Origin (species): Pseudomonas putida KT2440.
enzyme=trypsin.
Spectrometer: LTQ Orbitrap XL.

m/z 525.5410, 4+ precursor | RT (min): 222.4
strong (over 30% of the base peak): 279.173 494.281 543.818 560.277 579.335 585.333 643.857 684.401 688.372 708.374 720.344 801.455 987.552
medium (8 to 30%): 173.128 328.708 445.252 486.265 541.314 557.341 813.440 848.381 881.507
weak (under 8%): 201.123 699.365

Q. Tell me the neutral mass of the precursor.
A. Subtract 1.00728 from the m/z and multiply the result by 4: 2098.135 Da.

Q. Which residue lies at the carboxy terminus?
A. That is arginine (R).

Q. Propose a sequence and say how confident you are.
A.
#1 TVREVVEEAVSVIKDAQAR	99%

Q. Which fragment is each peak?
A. 173.128: a_2, 201.123: b_2, 445.252: y_4, 486.265: b_4, 494.281: y_9++, 543.818: y_10++, 557.341: a_5, 560.277: y_5, 579.335: y_11++, 585.333: b_5, 643.857: y_12++, 684.401: b_6, 688.372: y_6, 699.365: y_13-H2O++, 708.374: y_13++, 801.455: y_7, 813.440: b_7, 987.552: y_9

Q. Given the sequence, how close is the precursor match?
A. The m/z should be 525.5418 in theory, so the error is -1.6 ppm.

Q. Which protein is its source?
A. Energy-dependent translational throttle protein EttA (ettA, Q88Q24), residues 85 to 103.

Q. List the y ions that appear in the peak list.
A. y4, y5, y6, y7, y9, y10, y11, y12 and y13.

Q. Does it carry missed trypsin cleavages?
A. No cut occurred after R3 and K14, so the count is 2.